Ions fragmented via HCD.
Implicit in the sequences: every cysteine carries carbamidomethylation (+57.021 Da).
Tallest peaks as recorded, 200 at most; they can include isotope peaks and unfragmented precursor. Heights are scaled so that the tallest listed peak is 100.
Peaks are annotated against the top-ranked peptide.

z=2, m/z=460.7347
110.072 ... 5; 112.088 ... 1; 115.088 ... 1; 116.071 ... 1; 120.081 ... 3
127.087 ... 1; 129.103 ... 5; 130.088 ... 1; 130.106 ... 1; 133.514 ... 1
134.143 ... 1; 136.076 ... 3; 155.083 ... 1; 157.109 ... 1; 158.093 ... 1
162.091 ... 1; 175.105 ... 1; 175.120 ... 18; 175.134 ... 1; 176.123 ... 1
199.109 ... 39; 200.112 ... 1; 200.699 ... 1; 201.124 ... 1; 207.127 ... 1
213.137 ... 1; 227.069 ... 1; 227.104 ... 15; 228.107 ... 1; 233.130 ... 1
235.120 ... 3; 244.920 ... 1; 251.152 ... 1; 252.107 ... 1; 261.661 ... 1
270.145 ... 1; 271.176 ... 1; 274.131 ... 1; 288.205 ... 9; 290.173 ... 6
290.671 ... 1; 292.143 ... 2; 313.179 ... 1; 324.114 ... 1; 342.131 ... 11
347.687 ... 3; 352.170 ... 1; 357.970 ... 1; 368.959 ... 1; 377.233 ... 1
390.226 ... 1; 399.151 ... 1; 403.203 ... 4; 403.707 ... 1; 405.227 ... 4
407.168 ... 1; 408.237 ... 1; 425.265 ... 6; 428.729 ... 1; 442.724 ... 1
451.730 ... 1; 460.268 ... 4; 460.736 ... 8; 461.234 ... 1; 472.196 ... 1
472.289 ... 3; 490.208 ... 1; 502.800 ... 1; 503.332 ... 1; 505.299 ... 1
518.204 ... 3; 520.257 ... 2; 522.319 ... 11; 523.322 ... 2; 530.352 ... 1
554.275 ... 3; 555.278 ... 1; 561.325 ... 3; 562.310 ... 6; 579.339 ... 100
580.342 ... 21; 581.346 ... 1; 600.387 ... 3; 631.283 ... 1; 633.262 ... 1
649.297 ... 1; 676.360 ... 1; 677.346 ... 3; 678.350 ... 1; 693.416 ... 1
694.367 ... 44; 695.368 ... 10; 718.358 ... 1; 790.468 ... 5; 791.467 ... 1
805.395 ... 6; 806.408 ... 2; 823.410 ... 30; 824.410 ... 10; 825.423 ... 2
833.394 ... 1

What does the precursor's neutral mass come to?
In daltons, 919.455, from (m/z − 1.00728) × 2.

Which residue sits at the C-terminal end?
Arginine, i.e. R.

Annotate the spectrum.
ion	m/z
y1 +R	175.120
y2 +L	288.205
y3 +H	425.265
y4 +P	522.319
y4(2+)	261.661
y5 +G	579.339
y5(2+)	290.173
y6 +D	694.367
y6(2+)	347.687
y7 +E	823.410
b2 +PE	227.104
b3 +D	342.131
b4 +G	399.151
b6 +PH	633.262
y1-18	157.109
y1-17	158.093
y2-17	271.176
y3-17	408.237
y5-17	562.310
y6-18	676.360
y6-17	677.346
y7-18	805.395
y7-18(2+)	403.203
a2	199.109
precursor-18(2+)	451.730
precursor(2+)	460.736
int. GP-28	127.087
int. GP	155.083
int. PH-28	207.127
int. PH	235.120
int. HL	251.152
int. GPH	292.143
int. GPHL	405.227
int. DGPH	407.168
immonium H	110.072
immonium R-17	112.088
y1 13C	176.123
a2 13C	200.112
b2 13C	228.107
y7-18(2+) 13C	403.707
precursor(2+) 13C	461.234
y4 13C	523.322
y5 13C	580.342
y5 13C2	581.346
y6-17 13C	678.350
y6 13C	695.368
y7 13C	824.410

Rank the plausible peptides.
PEDGPHLR
Est. probability: 99%

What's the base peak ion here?
The ion observed at m/z 579.339 is y5. It represents the last 5 residues (GPHLR), charge 1+.